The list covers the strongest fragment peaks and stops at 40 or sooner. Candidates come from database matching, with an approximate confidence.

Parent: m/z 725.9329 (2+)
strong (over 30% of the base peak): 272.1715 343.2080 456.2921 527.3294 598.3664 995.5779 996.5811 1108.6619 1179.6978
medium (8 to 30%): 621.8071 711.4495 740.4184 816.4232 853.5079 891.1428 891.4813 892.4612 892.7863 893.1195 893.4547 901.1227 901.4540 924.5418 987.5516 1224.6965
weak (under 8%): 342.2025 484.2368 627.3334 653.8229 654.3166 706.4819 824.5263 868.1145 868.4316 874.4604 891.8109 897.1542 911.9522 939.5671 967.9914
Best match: ILDLGDLLAALAPR, 0.99
Formula: C66H115N17O19; Theoretical neutral mass: 1449.8555 Da; Error: -2.9 ppm; Cleavages seen: 11 of 13; Neutral mass: 1449.851 Da; Order not fixed by the main ion series: P13-R14
Fragment assignments: 343.2080: y3 | 1108.6619: b11 | 1179.6978: b12 | 272.1715: y2 | 527.3294: y5 | 598.3664: y6 | 996.5811: y10 | 456.2921: y4 | 995.5779: b10 | 924.5418: b9 | 853.5079: b8 | 711.4495: y7 | 740.4184: b7 | 1224.6965: y12 | 627.3334: b6 | 342.2025: b3 | 824.5263: y8 | 939.5671: y9

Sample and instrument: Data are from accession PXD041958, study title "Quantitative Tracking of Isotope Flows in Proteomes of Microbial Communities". Chemoautotrophic acid mine drainage biofilms grown in laboratory bioreactors with (15NH4)2SO4 as nitrogen source; whole-cell protein extract digested and analysed by LC-MS/MS on an LTQ Orbitrap Velos with Orbitrap MS2. Sample details: organism: acid mine drainage microbial community; material: biofilm; time: time point 0; setting: laboratory bioreactor, 40 °C, aerobic. Cleaved with trypsin. Recorded with CID fragmentation (instrument: LTQ Orbitrap Velos).